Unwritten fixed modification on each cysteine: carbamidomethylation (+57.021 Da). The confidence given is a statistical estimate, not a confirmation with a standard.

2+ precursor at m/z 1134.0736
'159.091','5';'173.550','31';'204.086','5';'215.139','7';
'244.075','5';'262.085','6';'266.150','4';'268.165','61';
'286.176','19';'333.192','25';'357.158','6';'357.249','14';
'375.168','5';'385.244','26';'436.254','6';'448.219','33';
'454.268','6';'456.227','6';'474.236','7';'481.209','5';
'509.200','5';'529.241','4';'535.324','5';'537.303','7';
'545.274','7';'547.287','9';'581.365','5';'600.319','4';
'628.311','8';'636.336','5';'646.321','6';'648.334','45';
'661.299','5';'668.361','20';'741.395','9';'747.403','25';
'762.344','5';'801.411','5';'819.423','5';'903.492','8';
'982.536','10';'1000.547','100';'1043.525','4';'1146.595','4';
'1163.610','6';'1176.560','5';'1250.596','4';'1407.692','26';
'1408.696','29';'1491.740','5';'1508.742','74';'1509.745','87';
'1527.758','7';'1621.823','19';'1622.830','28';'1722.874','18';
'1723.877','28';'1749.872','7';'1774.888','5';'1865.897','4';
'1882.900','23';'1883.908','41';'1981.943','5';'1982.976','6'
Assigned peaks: y2 +WK (333.192), y3 +D (448.219), y4 +V (547.287), y5 +T (648.334), y6 +V (747.403), y8 +GV (903.492), y9 +P (1000.547), y10 +Y (1163.610), y12 +D[-18.0106]F (1407.692), y13 +T (1508.742), y14 +I (1621.823), y15 +T (1722.874), y16 +C (1882.900), b3 +ATL (286.176), b4 +V (385.244), b5 +C (545.274), b6 +T (646.321), y9-H2O (982.536), b3-H2O (268.165), b6-H2O (628.311), b7-H2O (741.395), a4 (357.249), internal TL (215.139), internal CT-H2O (244.075), internal CT (262.085), internal CTI-H2O (357.158), internal CTI (375.168), internal PGVVT (454.268), internal TLVC (474.236), internal TD[-18.0106]FY (509.200), W immonium (159.091), y12 13C (1408.696), y13 13C (1509.745), y14 13C (1622.830), y15 13C (1723.877), y16 13C (1883.908)
Assignment: ATLVCTITD[-18.0106]FYPGVVTVDWK - fairly confident
Mods: dehydration on D9; Molecular formula: C106H159N23O30S; Monoisotopic mass: 2266.1344 Da; Explained intensity: 82%; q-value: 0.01; Residues the ladder does not order: A1-L3, D9-F10, G13-V14, W19-K20

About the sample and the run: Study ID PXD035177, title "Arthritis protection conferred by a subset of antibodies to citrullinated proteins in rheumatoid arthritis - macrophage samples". Sample source (organism): Mus musculus. Conditions of this sample: material: macrophage protein extract; treatment: LPS stimulation overnight; dose: 500 ng/ml LPS; extract: immunoprecipitation with biotinylated monoclonal antibody. Enzymatic digestion was performed using trypsin. Measured on Orbitrap Fusion Lumos (HCD).